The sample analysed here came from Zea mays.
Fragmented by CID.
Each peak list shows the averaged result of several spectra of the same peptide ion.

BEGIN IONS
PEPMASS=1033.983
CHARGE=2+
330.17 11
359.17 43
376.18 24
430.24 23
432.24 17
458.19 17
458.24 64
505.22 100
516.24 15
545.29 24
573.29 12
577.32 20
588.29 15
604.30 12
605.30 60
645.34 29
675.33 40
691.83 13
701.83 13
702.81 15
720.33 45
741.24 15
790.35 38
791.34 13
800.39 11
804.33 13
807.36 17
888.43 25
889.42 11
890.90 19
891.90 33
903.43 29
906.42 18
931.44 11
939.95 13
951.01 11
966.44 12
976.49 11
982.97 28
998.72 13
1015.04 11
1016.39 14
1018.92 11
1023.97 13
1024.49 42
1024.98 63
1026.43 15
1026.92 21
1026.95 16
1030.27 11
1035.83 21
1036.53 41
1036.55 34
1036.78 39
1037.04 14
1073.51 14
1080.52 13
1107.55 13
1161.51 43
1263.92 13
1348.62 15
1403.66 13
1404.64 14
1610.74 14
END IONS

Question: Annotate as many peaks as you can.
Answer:
b4+: 359.17
y4+: 376.18
a5+: 430.24
b5+: 458.24
y5+: 505.22
b6+: 605.30
y7+: 675.33
b7+: 720.33
y8+: 790.35
y8+ M+1: 791.34
b8+: 807.36
b9-H2O+: 888.43
b9-H2O+ M+1: 889.42
y9+: 903.43
b9+: 906.42
y18-NH3++: 931.44
y18++: 939.95
precursor-H2O++: 1024.98
y11+: 1161.51

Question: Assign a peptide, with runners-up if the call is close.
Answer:
1) GMVAVFDSVEELDAVEGDGK 0.99